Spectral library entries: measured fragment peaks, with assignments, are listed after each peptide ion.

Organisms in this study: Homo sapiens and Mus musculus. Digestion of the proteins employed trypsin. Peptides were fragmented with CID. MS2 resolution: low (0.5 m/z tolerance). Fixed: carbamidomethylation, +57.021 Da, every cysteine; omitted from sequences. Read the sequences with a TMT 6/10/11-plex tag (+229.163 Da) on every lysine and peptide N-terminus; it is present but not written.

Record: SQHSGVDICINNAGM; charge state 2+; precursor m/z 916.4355
389.3 302, 471.0 563, 488.0 298, 506.2 729 [y5], 557.3 312,
561.9 442, 582.3 442 [b3], 583.2 340, 607.5 1299 [b9++], 619.1 662 [y6],
650.1 498, 664.2 340, 669.4 406 [b4], 670.3 511, 707.1 446,
721.3 2588, 722.1 371, 761.3 320 [y7-H2O], 764.2 820, 769.6 1115,
770.8 495, 778.3 5645 [b12++], 779.3 589, 780.0 865, 791.2 428,
796.0 337, 797.2 299, 799.9 568, 805.0 1532, 813.7 10000 [b13++],
814.6 598, 824.6 542, 825.5 1407 [b6], 826.4 484 [b6 isotope], 828.4 383,
833.8 1249, 841.5 329, 842.3 5474 [b14++], 843.1 1460, 849.6 328,
862.6 605, 863.8 344, 889.4 431, 892.6 512, 893.4 563,
894.8 1101, 898.9 843, 899.7 2089, 908.0 1312, 940.3 1923 [b7],
941.4 2903, 953.3 420, 988.9 773, 1007.4 533 [y9], 1043.1 320,
1053.5 1338 [b8], 1054.5 2493, 1123.6 431, 1213.8 398, 1214.6 1133,
1326.7 712 [b10], 1327.7 2103, 1328.4 362, 1388.7 357
Chance of being right: 99%